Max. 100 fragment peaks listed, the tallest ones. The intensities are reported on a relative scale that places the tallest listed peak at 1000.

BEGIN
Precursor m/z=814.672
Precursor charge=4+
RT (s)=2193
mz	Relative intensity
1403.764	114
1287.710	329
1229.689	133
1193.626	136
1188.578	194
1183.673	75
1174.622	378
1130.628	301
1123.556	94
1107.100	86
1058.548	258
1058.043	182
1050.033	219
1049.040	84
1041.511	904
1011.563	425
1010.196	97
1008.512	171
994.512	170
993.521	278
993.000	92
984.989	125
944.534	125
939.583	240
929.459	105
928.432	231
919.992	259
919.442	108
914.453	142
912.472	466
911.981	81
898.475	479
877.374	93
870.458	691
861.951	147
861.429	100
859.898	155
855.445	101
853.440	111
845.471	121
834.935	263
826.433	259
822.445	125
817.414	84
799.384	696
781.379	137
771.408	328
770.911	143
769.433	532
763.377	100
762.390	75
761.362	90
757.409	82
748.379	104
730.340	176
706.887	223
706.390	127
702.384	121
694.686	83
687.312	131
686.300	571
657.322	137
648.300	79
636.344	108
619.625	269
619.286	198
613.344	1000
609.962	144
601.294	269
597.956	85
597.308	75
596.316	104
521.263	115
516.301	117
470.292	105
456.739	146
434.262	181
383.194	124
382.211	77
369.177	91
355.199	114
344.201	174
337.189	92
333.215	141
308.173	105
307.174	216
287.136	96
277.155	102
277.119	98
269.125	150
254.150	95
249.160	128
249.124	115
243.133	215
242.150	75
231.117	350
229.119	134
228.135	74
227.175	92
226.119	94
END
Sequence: ERSIDEM(+15.99)KDADELIGHILYLEGVPNVQR
Probability: 0.90
Formula: C140H227N39O48S; Theoretical neutral mass: 3254.6241 Da; Cleavages seen: 11 of 27; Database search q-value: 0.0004; Neutral mass: 3254.659 Da
Fragment assignments: 254.150 [int GVP], 269.125 [b2-NH3], 307.174 [y5 2+], 308.173 [int IGH], 383.194 [int EGVP], 596.316 [y5-NH3], 601.294 [b5], 613.344 [y5], 619.286 [b16 3+], 619.625 [b16 3+ iso1], 694.686 [b18 3+], 730.340 [b6], 769.433 [y7], 845.471 [y15-H2O 2+], 859.898 [b15 2+], 877.374 [b7], 898.475 [y8], 928.432 [b16 2+], 1011.563 [y9], 1041.511 [b18 2+], 1174.622 [y10], 1287.710 [y11]

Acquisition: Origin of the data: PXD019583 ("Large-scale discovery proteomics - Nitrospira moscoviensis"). Sampled organism(s): Nitrospira moscoviensis. Proteins were cut into peptides with trypsin. The experiment used Q Exactive as its mass spectrometer.